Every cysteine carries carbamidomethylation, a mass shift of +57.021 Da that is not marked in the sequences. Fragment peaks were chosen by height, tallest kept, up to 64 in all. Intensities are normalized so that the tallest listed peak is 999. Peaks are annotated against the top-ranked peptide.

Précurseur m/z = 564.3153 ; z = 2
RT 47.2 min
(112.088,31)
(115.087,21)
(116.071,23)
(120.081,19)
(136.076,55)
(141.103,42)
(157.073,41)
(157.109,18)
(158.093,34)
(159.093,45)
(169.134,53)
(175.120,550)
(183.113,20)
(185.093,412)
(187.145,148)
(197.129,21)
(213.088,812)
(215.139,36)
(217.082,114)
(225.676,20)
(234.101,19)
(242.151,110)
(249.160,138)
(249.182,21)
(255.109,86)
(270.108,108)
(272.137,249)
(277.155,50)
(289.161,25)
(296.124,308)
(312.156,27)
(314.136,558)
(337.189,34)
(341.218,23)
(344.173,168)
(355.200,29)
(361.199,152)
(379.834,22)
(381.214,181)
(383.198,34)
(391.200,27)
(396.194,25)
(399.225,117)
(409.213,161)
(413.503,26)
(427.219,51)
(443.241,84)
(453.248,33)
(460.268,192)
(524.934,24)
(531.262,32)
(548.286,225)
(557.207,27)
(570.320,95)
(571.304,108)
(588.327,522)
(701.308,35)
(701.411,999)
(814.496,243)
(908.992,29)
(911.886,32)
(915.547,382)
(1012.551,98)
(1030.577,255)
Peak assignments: {"175.12": "y1 +R", "361.20": "y2 +W", "460.27": "y3 +V", "588.33": "y4 +Q", "701.41": "y5 +I", "814.50": "y6 +I", "915.55": "y7 +T", "1030.58": "y8 +D", "213.09": "b2 +PD", "314.14": "b3 +T", "427.22": "b4 +I", "157.11": "y1-H2O", "158.09": "y1-NH3", "344.17": "y2-NH3", "443.24": "y3-NH3", "570.32": "y4-H2O", "571.30": "y4-NH3", "296.12": "b3-H2O", "409.21": "b4-H2O", "185.09": "a2", "399.23": "a4", "187.15": "int(TI-CO)", "197.13": "int(TI-H2O)", "215.14": "int(TI)", "217.08": "int(DT)", "242.15": "int(IQ)", "341.22": "int(IQV)", "112.09": "immonium R-NH3", "159.09": "immonium W"}
Putative peptide: PDTIIQVWR (confidence 0.99)
Calculated monoisotopic mass: 1126.6135 Da; Source protein: Beta-hexosaminidase subunit alpha (HEXA, P06865); Location: 385-393; Taxon: Homo sapiens

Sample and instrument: Organism: Homo sapiens. Fragmentation | HCD.